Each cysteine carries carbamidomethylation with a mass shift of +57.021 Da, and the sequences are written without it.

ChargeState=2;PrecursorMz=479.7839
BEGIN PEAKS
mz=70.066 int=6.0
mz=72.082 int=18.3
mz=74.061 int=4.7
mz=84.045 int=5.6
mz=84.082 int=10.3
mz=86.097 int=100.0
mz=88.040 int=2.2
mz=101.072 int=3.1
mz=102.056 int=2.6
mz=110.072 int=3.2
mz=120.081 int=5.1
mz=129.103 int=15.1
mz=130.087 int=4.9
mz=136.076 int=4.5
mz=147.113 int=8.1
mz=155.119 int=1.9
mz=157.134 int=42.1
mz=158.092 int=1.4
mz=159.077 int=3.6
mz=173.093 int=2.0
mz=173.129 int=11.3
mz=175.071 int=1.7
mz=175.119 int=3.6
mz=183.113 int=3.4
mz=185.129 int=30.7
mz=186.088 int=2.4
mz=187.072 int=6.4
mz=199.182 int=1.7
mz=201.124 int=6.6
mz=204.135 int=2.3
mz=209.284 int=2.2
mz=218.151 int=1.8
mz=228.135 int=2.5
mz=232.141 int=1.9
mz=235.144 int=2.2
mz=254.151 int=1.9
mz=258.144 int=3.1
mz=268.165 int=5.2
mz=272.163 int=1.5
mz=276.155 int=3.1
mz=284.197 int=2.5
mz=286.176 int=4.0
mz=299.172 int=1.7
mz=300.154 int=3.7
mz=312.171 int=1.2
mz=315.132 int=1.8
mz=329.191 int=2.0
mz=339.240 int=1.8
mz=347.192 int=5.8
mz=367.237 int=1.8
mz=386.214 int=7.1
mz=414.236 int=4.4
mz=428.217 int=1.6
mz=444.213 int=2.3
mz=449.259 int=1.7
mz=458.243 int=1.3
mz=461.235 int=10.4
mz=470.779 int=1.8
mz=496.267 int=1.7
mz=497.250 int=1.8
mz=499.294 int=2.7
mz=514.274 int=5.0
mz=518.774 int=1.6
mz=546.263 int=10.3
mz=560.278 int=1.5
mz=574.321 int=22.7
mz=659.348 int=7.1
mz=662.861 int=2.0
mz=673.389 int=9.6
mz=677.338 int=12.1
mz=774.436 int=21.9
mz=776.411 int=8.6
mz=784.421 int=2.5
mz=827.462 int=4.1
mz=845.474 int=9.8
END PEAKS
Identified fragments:
147.113 → y1
276.155 → y2
347.192 → y3
461.235 → y4
574.321 → y5
673.389 → y6
774.436 → y7
845.474 → y8
185.129 → b2
286.176 → b3
129.103 → y1-H2O
130.087 → y1-NH3
258.144 → y2-H2O
444.213 → y4-NH3
827.462 → y8-H2O
414.236 → y8-H2O++
268.165 → b3-H2O
367.237 → b4-H2O
157.134 → a2
470.779 → precursor-H2O++
158.092 → internal NA-CO
173.093 → internal AT
173.129 → internal TV-CO
183.113 → internal TV-H2O
186.088 → internal NA
201.124 → internal TV
228.135 → internal LN
299.172 → internal LNA
315.132 → internal NAE
428.217 → internal LNAE
72.082 → immonium V
74.061 → immonium T
84.045 → immonium E-H2O
84.082 → immonium K-NH3
86.097 → immonium L/I
102.056 → immonium E
ID: LATVLNAEK (confidence 0.99)
Elemental formula: C42H75N11O14 | Calculated monoisotopic mass: 957.5495 Da | Matched intensity: 74% | Backbone bonds with an ion: 8 of 8 | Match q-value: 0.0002 | Residues the ladder does not order: none
Probably mixed in: ALVYQGPGR (2+, m/z 480.77): y1 175.119, y2 232.141, b3 284.197, y3 329.191, y4 386.214, y5 514.274, y6 677.338, y7 776.411

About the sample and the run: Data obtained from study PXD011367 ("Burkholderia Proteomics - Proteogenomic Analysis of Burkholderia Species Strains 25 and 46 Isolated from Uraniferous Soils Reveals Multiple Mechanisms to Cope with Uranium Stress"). The specimen is from Burkholderia sp. H5.7(2011). Cell pellets lysed in SDS buffer with freeze-thaw and bead beating; SDS-PAGE lanes cut into four sections, in-gel trypsin digestion; nanoLC C18 60 min gradient, Q Exactive HF data-dependent MS/MS; three technical replicates. Sample details: strain: SRS-46; genome: SAMN08567954; material: cells; treatment: uranyl nitrate; dose: 1000 µM uranium; time: 1 day; medium: 4 M medium with 0.04% yeast extract. Enzymatic digestion was performed using trypsin.